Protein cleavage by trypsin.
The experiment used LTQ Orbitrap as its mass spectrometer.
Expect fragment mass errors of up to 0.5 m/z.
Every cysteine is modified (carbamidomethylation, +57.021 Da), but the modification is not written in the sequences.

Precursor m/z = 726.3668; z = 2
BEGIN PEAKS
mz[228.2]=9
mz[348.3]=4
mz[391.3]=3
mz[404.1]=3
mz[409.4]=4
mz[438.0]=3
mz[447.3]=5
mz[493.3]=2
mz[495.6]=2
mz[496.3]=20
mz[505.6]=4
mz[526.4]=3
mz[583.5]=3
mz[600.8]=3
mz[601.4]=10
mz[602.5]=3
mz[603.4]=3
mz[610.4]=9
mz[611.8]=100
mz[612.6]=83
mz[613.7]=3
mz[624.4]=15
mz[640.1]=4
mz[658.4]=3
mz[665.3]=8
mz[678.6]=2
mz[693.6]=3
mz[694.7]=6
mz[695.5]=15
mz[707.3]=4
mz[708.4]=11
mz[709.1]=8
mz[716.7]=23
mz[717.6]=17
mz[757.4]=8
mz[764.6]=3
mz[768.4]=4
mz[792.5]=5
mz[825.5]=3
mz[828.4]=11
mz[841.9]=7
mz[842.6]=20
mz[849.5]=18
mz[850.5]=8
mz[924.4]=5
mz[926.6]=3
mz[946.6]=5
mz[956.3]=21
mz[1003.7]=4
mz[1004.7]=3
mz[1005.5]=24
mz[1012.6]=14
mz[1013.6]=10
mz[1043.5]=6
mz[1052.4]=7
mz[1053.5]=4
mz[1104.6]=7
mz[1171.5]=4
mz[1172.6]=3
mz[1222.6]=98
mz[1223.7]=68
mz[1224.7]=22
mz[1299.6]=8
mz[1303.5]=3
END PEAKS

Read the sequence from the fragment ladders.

With a charge of 2+, the precursor at m/z 726.3668 amounts to 1450.719 Da as a neutral molecule.

In the y series, reading runs from the C-terminus and begins at water plus a proton (19.018):
y? 409.4: +390.4 = an unresolved gap
y? 496.3: +86.9 = S
y? 624.4: +128.1 = K/Q
y? 695.5: +71.1 = A
y? 842.6: +147.1 = F
y? 1005.5: +162.9 = Y
y? 1104.6: +99.1 = V
Whole peptide (MH+) minus the last y ion: 347.1 = an unresolved gap

b ladder (N-terminus first), start = proton (1.007):
b? 447.3: +446.3 = an unresolved gap
b? 610.4: +163.1 = Y
b? 757.4: +147.0 = F
b? 828.4: +71.0 = A
b? 956.3: +127.9 = K/Q
b? 1043.5: +87.2 = S
b? 1171.5: +128.0 = K/Q
b? 1299.6: +128.1 = K/Q
Step from the last b ion to MH+ less water: 134.1 = an unresolved gap

That gives {347.1}VYFA(K/Q)S(K/Q)(K/Q){134.1}; these steps do not settle the rest.

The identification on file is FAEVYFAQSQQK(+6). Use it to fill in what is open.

- FAE: calculated 347.148, observed 347.1
- K(+6): calculated 134.115, observed 134.1
Its calculated mass is 1450.719 Da, and the precursor gives 1450.719.

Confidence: 0.99
Annotation:
m/z 391.3: y3-H2O
m/z 409.4: y3
m/z 447.3: b4
m/z 496.3: y4
m/z 610.4: b5
m/z 624.4: y5
m/z 695.5: y6
m/z 757.4: b6
m/z 825.5: y7-NH3
m/z 828.4: b7
m/z 842.6: y7
m/z 956.3: b8
m/z 1005.5: y8
m/z 1043.5: b9
m/z 1104.6: y9
m/z 1171.5: b10
m/z 1172.6: b10 isotope
m/z 1299.6: b11